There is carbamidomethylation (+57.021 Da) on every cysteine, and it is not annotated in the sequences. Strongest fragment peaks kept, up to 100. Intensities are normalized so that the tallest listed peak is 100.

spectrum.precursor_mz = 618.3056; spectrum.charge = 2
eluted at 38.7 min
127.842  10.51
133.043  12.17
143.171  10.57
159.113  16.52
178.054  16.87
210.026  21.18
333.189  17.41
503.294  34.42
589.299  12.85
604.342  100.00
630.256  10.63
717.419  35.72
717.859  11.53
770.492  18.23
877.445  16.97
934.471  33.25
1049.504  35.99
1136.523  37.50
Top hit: VSDGCITGLTGR [99%]
PTMs: only the fixed ones | Monoisotopic mass: 1234.5976 Da | Mass error: -0.8 ppm | Order not fixed by the main ion series: G8-L9, T10-R12
Annotation: {"133.043": "immonium C(cam)", "159.113": "a2", "333.189": "y3", "503.294": "y5", "604.342": "y6", "717.419": "y7", "877.445": "y8", "934.471": "y9", "1049.504": "y10", "1136.523": "y11"}

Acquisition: Digestion of the proteins employed trypsin. MS2 spectra: HCD, acquired on Q Exactive.